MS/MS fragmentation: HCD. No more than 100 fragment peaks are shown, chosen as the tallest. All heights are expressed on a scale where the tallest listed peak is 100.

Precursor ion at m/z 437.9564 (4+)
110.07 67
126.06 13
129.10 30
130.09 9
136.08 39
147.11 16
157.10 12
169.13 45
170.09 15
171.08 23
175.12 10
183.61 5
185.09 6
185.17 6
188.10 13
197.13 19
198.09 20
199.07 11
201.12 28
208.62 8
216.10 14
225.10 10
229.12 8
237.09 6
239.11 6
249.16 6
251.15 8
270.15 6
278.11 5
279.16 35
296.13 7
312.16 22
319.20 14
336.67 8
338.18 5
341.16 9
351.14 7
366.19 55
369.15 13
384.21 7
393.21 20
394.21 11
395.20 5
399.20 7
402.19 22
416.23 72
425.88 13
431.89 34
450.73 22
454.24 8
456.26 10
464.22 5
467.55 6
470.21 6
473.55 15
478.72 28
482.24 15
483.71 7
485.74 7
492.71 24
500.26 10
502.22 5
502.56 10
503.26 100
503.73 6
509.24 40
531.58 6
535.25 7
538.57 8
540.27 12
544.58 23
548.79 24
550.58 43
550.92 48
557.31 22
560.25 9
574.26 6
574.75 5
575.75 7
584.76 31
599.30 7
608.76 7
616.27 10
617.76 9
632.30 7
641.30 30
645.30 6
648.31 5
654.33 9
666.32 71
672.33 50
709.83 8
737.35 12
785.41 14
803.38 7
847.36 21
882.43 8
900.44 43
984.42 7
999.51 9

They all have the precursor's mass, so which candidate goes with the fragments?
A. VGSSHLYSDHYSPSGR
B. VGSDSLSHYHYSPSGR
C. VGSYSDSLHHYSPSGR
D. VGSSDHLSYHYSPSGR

(A)
Ion matches (b and y): 15 for A, 12 for B, 11 for C and 13 for D.

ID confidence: 99%
Ion assignments: y1 +R at 175.12; y4 +PSG at 416.23; y4^2 at 208.62; y5 +S at 503.26; y6 +Y at 666.32; y7 +H at 803.38; y7^2 at 402.19; y10^2 +YSD at 584.76; y11^2 +L at 641.30; y12^2 +H at 709.83; y12^3 at 473.55; y13^3 +S at 502.56; y14^3 +S at 531.58; y15^3 +G at 550.58; b2 +VG at 157.10; y4-NH3 at 399.20; y6-H2O at 648.31; y10-H2O^2 at 575.75; y11-H2O^2 at 632.30; a2 at 129.10; int. SHL at 338.18; int. GSSH at 369.15; imm H at 110.07; imm Y at 136.08; y15^3+i at 550.92